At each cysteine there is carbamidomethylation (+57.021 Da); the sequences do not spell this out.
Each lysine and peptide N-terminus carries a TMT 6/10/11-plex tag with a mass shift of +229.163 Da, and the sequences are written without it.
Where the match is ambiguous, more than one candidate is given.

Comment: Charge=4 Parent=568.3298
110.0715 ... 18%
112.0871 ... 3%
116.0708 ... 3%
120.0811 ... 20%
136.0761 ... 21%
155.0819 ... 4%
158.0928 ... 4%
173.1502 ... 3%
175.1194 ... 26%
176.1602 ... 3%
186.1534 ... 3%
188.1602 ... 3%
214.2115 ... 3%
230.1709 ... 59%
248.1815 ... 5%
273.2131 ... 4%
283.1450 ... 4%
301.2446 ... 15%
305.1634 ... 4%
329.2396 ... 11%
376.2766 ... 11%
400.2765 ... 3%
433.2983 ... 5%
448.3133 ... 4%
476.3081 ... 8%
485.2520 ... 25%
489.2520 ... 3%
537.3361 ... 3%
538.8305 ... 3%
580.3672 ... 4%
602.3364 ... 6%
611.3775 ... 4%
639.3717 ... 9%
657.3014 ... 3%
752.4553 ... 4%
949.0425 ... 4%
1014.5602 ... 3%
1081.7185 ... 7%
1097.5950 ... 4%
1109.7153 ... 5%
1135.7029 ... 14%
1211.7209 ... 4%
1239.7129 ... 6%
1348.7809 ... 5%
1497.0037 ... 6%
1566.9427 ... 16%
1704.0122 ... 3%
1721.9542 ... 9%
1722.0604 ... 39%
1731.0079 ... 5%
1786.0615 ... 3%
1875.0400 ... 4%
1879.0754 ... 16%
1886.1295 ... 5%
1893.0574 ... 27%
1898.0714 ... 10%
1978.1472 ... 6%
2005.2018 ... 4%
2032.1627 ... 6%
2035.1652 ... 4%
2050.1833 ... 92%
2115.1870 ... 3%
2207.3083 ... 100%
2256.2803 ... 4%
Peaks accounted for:
  175.1194 y1
  485.2520 y3
  657.3014 y5
  1014.5602 y6
  329.2396 b1
  476.3081 b2
  639.3717 b3
  752.4553 b4
  1109.7153 b5
  1786.0615 b9
  158.0928 y1-NH3
  305.1634 y2-NH3
  1097.5950 y7-CH4SO
  1731.0079 y10-CH4SO
  1722.0604 b9-CH4SO
  301.2446 a1
  448.3133 a2
  611.3775 a3
  1081.7185 a5
  112.0871 immonium R-NH3
  120.0811 immonium F
  136.0761 immonium Y
  230.1709 intact tag
Top candidate: VFYLKM(ox)KGDYFR - 0.99
PTMs: oxidation on M6; Monoisotopic mass: 2269.2902 Da; Matched intensity: 39%; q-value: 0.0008; Precursor neutral mass: 2269.290 Da; Order not fixed by the main ion series: G8-D9, Y10-F11

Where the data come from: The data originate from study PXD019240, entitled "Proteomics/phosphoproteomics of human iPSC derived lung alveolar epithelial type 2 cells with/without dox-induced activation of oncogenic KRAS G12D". Sample origin: Homo sapiens. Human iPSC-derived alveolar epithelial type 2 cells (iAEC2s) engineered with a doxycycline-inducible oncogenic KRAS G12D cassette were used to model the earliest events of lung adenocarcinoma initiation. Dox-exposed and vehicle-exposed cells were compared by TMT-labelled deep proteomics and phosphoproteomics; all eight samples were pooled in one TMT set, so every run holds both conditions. The protein sample was treated with trypsin for digestion. The instrument used was Q Exactive HF-X. Note that fragments of known charge are reported as if singly charged.